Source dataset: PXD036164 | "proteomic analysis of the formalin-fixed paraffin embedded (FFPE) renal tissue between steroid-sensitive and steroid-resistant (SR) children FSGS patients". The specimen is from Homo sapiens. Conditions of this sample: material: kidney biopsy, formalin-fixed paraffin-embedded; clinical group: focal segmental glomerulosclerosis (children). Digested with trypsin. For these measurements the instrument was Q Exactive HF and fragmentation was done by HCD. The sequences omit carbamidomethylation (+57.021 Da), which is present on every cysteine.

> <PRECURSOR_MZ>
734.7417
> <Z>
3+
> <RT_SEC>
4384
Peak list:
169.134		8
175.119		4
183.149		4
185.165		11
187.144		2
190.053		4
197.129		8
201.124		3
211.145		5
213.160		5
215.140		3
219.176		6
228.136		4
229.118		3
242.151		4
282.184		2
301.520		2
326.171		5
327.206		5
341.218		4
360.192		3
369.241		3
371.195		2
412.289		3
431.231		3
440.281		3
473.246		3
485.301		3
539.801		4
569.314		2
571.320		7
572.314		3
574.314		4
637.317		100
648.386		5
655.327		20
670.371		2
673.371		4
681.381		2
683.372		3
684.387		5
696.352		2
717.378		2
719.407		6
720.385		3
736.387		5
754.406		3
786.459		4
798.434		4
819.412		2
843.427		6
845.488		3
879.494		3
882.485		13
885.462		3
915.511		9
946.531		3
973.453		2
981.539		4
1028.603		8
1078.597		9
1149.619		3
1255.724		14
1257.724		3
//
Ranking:
* AAVEPIDFPIAPVYAASMVLK [0.90]
Modifications: none; Molecular formula: C104H164N22O28S; Monoisotopic mass: 2201.1806 Da; Error: +10.3 ppm; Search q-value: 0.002; Source protein: Acetyl-CoA acetyltransferase, mitochondrial (ACAT1, P24752); Species: Homo sapiens; Peptide ends: one end was not made by the enzyme; Residues whose order the peaks leave open: A1-V3, P5-D7, P9-I10, A16-K21
Annotated peaks: 242.151 = b3 | 371.195 = b4 | 539.801 = y10^2+ | 648.386 = y6 | 696.352 = b7 | 719.407 = y7 | 843.427 = b8 | 882.485 = y8 | 981.539 = y9 | 1078.597 = y10 | 1149.619 = y11